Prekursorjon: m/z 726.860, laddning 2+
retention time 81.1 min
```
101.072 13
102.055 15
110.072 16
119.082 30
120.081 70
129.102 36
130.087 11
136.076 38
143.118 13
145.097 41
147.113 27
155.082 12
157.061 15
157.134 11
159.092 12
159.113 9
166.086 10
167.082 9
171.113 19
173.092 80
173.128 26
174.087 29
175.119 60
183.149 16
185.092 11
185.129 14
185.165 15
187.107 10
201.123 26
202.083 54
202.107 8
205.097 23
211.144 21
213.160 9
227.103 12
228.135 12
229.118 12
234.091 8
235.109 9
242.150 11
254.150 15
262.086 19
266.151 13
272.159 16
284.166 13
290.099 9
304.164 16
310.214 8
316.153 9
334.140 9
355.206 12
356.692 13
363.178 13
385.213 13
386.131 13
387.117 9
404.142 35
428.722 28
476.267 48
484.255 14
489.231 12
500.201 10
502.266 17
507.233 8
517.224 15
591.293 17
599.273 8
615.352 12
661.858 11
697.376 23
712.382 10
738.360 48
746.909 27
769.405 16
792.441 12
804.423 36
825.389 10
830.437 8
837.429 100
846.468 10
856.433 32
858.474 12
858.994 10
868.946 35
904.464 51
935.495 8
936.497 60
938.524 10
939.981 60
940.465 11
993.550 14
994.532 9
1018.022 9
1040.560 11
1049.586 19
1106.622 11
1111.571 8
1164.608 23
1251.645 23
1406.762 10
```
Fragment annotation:
175.119: y1
363.178: y3
476.267: y4
591.293: y5
738.360: y6
837.429: y7
936.497: y8
1049.586: y9
1164.608: y10
1251.645: y11
202.083: b2
404.142: b4
517.224: b5
386.131: b4-H2O
387.117: b4-NH3
500.201: b5-NH3
599.273: b6-NH3
174.087: a2
489.231: a5
290.099: int(SSD)
120.081: immonium F
Top candidate: NSSDLVVFDLGMR 0.99
PTMs: none | Elemental formula: C62H101N17O21S | Intensity explained: 33% | Protein: C2 domain-containing protein (Esi_0085_0013, D7G7Q5) | Position in protein: 181-193 | Taxon: Ectocarpus siliculosus | Observed mass: 1451.705 Da

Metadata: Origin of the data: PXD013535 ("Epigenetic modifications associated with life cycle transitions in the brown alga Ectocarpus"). The specimen is from Ectocarpus siliculosus. Proteins were digested with trypsin. MS2 spectra: HCD, acquired on Q Exactive HF-X.